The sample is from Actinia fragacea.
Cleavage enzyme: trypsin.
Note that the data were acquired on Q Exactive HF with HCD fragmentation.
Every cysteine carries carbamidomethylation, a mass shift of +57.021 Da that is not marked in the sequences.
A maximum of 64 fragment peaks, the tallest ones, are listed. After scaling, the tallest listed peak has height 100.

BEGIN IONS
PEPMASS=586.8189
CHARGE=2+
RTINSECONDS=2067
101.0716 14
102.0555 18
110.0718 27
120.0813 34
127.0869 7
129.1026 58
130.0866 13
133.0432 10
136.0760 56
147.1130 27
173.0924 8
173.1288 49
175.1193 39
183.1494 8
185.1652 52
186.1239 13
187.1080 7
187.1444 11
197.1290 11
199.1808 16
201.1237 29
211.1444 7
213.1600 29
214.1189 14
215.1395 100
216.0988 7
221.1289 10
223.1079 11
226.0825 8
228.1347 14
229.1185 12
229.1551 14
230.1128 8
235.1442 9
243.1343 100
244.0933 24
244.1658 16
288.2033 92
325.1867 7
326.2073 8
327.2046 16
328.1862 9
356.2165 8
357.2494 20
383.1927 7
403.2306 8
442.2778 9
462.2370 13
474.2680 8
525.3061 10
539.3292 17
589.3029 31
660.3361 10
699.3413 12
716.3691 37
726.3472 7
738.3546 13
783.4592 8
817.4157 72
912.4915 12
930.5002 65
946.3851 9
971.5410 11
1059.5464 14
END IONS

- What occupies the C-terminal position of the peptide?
  Arginine, written R.

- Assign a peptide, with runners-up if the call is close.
  LELTQNADLR (prob. 99%)

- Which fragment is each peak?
  y1 175.1193
y2 288.2033
y3 403.2306
y4 474.2680
y6 716.3691
y7 817.4157
y8 930.5002
y9 1059.5464
b2 243.1343
b3 356.2165
y6-NH3 699.3413
y8-H2O 912.4915
a2 215.1395
Q immonium 101.0716
E immonium 102.0555

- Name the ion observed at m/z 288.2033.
  The ion observed at m/z 288.2033 is y2. It represents the last 2 residues (LR), charge 1+.

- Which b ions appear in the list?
  b2 and b3.

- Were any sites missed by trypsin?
  Zero.

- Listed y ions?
  y1, y2, y3, y4, y6, y7, y8 and y9.